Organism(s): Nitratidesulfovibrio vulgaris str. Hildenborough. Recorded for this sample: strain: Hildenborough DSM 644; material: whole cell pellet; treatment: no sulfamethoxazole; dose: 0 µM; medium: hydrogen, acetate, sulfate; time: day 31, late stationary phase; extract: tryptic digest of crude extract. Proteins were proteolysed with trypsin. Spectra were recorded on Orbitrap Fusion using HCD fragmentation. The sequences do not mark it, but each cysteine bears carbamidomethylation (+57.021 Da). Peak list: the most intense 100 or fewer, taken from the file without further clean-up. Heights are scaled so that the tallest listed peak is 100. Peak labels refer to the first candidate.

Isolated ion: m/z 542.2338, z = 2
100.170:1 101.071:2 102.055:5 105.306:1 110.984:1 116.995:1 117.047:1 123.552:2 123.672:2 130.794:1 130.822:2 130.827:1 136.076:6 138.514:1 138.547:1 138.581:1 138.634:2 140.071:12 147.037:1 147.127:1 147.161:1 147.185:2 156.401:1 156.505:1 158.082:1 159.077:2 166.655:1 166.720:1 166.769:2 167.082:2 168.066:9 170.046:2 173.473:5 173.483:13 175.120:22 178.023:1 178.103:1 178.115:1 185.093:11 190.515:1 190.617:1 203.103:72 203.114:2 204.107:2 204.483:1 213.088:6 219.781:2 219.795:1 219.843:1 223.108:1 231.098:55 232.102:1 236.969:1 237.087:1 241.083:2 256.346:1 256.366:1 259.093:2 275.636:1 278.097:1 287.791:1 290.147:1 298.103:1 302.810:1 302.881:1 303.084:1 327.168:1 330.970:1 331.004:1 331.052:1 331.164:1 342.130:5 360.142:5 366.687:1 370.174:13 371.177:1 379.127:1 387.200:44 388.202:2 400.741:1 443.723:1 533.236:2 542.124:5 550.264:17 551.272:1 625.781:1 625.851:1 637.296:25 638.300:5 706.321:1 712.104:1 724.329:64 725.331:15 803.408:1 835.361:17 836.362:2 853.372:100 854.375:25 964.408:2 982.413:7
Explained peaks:
m/z 175.120: y1 +R
m/z 290.147: y2 +D
m/z 387.200: y3 +P
m/z 550.264: y4 +Y
m/z 275.636: y4++
m/z 637.296: y5 +S
m/z 724.329: y6 +S
m/z 853.372: y7 +E
m/z 982.413: y8 +E
m/z 231.098: b2 +TE
m/z 360.142: b3 +E
m/z 370.174: y3-NH3
m/z 706.321: y6-H2O
m/z 835.361: y7-H2O
m/z 964.408: y8-H2O
m/z 213.088: b2-H2O
m/z 342.130: b3-H2O
m/z 203.103: a2
m/z 241.083: internal EE-H2O
m/z 259.093: internal EE
m/z 102.055: immonium E
m/z 136.076: immonium Y
m/z 204.107: a2 isotope
m/z 232.102: b2 isotope
m/z 371.177: y3-NH3 isotope
m/z 388.202: y3 isotope
m/z 551.272: y4 isotope
m/z 638.300: y5 isotope
m/z 725.331: y6 isotope
m/z 836.362: y7-H2O isotope
m/z 854.375: y7 isotope
Top hit: TEESSYPDR
Estimated probability: 99%
Modifications: none | Calculated monoisotopic mass: 1082.4516 Da | Mass error: +1.3 ppm | Bond coverage: 8 of 8 | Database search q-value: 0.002 | Organism: Nitratidesulfovibrio vulgaris | Measured neutral mass: 1082.453 Da